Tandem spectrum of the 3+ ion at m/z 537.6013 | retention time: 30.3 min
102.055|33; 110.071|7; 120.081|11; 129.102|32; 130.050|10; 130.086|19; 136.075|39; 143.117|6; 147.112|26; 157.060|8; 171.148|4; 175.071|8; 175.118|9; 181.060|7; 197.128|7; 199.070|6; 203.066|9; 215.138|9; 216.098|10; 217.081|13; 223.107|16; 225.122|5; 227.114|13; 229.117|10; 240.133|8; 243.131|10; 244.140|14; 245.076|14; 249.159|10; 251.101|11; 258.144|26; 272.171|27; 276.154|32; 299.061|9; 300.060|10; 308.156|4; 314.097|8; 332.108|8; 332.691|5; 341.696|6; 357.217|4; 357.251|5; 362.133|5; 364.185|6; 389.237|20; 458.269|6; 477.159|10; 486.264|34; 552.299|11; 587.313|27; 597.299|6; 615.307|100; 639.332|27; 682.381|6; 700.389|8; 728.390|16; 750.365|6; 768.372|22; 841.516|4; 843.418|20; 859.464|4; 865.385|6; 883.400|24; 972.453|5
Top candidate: SRLEELDESYIEK (0.99)
Modifications: none
Bonds covered: 10 of 12
Order taken from the database: S1-R2, L3-E4
Annotation:
- imm E, 102.06
- y1-H2O, 129.10
- y1-NH3, 130.09
- imm Y, 136.08
- y1, 147.11
- int(ES-H2O), 199.07
- int(LE-CO), 215.14
- int(ES), 217.08
- int(SY-CO), 223.11
- int(LE-H2O), 225.12
- b2-NH3, 227.11
- int(LD), 229.12
- int(LE), 243.13
- b2, 244.14
- int(DE), 245.08
- int(SY), 251.10
- y2-H2O, 258.14
- y2, 276.15
- b5(2+), 308.16
- int(DES-H2O), 314.10
- int(DES), 332.11
- int(SYI), 364.19
- y3, 389.24
- a4, 458.27
- b4, 486.26
- y4, 552.30
- a5, 587.31
- b5-H2O, 597.30
- b5, 615.31
- y5, 639.33
- b6, 728.39
- y6-H2O, 750.37
- y6, 768.37
- b7, 843.42
- y7-H2O, 865.39
- y7, 883.40
- b8, 972.45

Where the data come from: Sampled organism(s): Homo sapiens. Sample details: strain: 293FT; material: cells; genotype: Flag-TMEM216 expression; treatment: Flag pull-down, bait TMEM216; extract: anti-Flag affinity eluate, SDS-PAGE gel band. Digestion: trypsin. Setup: Q Exactive, HCD.